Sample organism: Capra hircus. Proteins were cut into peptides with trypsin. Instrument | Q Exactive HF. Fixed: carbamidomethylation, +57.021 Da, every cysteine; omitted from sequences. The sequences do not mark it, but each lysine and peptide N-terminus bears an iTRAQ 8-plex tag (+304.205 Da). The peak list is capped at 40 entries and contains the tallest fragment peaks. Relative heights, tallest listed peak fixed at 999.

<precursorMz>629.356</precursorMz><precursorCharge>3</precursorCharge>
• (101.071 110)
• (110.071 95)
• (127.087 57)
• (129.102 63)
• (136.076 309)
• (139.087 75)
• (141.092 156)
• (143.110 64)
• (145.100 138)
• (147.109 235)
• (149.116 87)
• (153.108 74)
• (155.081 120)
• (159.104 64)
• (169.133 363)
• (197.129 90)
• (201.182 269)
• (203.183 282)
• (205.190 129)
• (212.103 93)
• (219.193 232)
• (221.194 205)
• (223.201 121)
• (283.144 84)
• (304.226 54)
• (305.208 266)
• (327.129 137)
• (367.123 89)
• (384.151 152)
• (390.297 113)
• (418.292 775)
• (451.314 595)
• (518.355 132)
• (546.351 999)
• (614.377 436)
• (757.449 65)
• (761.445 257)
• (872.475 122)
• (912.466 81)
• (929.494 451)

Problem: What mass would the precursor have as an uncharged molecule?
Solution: The expression (m/z − 1.00728) × 3 evaluates to 1885.046 Da.

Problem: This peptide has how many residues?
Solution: Residues: 11.

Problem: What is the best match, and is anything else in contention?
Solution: {"IQPNDGPVFYK": "confident"}

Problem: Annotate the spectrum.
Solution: {"y1": 451.31, "y2": 614.38, "y3": 761.45, "b1": 418.29, "b2": 546.35, "b4": 757.45, "b5": 872.48, "b6": 929.49, "b6-NH3": 912.47, "a1": 390.30, "a2": 518.36, "internal-GP-CO": 127.09, "internal-GP": 155.08, "internal-PV-CO": 169.13, "internal-PV": 197.13, "internal-PN": 212.10, "internal-PND": 327.13, "internal-PNDG": 384.15, "immonium Q": 101.07, "immonium Y": 136.08, "cleaved tag": 305.21}

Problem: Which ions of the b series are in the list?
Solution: b1, b2, b4, b5 and b6.

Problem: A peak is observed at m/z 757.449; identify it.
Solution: The signal at m/z 757.449 is annotated b4: the first 4 residues (IQPN), charge 1+.